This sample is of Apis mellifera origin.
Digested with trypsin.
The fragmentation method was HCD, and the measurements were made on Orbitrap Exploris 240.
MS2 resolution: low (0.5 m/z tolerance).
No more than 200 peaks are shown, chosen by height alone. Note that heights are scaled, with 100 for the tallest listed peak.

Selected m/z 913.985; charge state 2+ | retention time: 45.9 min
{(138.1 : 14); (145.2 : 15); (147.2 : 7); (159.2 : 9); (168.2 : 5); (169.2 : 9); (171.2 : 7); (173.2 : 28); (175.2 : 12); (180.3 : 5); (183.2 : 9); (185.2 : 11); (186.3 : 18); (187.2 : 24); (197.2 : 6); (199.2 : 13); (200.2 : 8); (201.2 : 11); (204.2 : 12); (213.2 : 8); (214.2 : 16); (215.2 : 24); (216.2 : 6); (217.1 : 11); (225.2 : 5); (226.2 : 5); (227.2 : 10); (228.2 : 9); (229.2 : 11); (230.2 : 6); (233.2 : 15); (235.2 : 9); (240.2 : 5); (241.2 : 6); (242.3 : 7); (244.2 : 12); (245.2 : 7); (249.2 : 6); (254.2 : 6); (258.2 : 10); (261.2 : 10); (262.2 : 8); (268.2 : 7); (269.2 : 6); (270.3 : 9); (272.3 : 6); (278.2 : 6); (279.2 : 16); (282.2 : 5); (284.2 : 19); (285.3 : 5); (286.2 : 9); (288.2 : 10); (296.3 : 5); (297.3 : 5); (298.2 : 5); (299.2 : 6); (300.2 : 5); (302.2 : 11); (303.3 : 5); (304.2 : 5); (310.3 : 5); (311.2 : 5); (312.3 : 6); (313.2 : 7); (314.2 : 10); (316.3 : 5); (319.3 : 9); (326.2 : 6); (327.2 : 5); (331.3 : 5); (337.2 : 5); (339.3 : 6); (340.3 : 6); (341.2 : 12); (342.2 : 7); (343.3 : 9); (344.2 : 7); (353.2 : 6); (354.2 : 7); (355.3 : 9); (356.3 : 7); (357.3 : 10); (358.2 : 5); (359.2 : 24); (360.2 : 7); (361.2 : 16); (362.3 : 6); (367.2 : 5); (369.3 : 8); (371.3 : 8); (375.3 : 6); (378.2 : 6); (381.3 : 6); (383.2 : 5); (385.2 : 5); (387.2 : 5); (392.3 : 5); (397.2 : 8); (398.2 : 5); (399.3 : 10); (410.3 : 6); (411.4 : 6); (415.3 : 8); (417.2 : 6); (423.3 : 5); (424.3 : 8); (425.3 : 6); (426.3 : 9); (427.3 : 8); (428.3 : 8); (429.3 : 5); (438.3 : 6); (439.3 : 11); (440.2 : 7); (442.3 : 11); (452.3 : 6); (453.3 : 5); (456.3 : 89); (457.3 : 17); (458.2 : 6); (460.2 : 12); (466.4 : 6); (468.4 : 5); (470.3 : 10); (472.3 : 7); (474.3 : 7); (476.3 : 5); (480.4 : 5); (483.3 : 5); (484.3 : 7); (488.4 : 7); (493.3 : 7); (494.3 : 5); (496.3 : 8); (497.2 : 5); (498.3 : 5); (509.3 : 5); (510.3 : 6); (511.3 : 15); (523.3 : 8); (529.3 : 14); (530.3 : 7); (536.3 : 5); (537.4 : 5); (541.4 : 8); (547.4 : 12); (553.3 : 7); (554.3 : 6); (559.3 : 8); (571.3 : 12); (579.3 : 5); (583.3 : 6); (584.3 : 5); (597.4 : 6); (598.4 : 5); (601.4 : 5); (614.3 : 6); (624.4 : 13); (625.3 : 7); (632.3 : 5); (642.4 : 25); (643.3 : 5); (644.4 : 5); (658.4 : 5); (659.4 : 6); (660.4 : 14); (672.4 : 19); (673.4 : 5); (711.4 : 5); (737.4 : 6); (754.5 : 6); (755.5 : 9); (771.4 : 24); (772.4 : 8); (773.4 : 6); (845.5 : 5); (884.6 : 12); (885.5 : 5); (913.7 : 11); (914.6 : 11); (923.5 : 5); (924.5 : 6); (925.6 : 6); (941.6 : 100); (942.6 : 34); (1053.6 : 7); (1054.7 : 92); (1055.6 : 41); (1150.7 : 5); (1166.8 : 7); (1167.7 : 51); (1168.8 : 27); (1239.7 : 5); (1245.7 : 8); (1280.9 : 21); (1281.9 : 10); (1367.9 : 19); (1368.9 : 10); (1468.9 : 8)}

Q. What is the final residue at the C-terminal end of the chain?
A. The residue is arginine (R).

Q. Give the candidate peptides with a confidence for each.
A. TAADTSLILGIVTDHGSR
Match probability: 99%
Also possible: -

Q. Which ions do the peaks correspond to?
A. 145.2 = a2; 173.2 = b2; 175.2 = y1; 226.2 = b3-H2O; 244.2 = b3; 302.2 = y3-NH3; 319.3 = y3; 331.3 = a4; 341.2 = b4-H2O; 359.2 = b4; 360.2 = b4 isotope; 438.3 = y4-H2O; 439.3 = y4-NH3; 442.3 = b5-H2O; 456.3 = y4; 457.3 = y4 isotope; 460.2 = b5; 529.3 = b6-H2O; 530.3 = b6-H2O isotope; 547.4 = b6; 553.3 = y5-H2O; 571.3 = y5; 642.4 = b7-H2O; 643.3 = b7-H2O isotope; 660.4 = b7; 672.4 = y6; 673.4 = y6 isotope; 755.5 = b8-H2O; 771.4 = y7; 772.4 = y7 isotope; 884.6 = y8; 885.5 = y8 isotope; 924.5 = y9-NH3; 941.6 = y9; 942.6 = y9 isotope; 1054.7 = y10; 1055.6 = y10 isotope; 1150.7 = y11-NH3; 1167.7 = y11; 1168.8 = y11 isotope; 1280.9 = y12; 1281.9 = y12 isotope; 1367.9 = y13; 1368.9 = y13 isotope; 1468.9 = y14

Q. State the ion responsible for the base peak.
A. You are looking at y9 at m/z 941.6, which corresponds to the last 9 residues (GIVTDHGSR), charge 1+.

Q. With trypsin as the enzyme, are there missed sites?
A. No site was missed.

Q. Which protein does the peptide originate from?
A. T-complex protein 1 subunit zeta (LOC551295, A0A7M7ML72), residues 200 to 217.

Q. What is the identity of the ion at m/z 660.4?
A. The signal at m/z 660.4 is annotated b7: the first 7 residues (TAADTSL), charge 1+.